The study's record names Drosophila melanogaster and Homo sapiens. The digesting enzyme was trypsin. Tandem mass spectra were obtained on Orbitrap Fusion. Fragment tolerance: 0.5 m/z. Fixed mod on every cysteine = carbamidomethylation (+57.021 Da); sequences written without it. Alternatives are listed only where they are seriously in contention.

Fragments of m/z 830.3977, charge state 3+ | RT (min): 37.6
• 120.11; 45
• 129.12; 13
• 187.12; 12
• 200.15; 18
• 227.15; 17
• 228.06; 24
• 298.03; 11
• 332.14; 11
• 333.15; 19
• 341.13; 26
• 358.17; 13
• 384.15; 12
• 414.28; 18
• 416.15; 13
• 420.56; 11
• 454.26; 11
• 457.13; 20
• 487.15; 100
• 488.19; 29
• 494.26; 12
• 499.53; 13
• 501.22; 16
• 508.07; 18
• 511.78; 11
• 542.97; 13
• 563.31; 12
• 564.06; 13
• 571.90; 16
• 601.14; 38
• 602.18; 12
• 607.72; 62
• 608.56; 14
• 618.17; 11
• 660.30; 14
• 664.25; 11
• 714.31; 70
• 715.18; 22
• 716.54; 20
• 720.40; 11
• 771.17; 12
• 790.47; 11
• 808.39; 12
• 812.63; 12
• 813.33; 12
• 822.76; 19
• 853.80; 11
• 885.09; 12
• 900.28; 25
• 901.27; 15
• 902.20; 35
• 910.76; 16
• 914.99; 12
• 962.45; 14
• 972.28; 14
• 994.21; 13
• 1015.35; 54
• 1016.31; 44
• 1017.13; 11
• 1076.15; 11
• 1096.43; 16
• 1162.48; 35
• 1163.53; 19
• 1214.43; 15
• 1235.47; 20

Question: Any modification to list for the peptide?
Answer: No reportable modification.

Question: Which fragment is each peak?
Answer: 487.15 (y_5) | 714.31 (y_7) | 607.72 (b_11++) | 1015.35 (b_9 or y_10) | 120.11 (immonium F) | 601.14 (y_6) | 1162.48 (y_11) | 902.20 (b_8) | 488.19 (y_5 isotope) | 715.18 (y_7 isotope) | 457.13 (b_4) | 333.15 (y_3) | 1163.53 (y_11 isotope) | 1214.43 (b_11) | 771.17 (b_7-NH3) | 813.33 (y_8) | 602.18 (y_6 isotope) | 664.25 (b_12++)

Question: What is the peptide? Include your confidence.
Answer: VNQDTDDNLQALFDSVLNPGDAK
Match confidence: 99%

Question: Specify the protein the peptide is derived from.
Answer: Transcriptional coactivator yorkie (yki, Q45VV3, Drosophila melanogaster), residues 37 to 59.

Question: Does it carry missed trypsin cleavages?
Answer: No missed cleavages.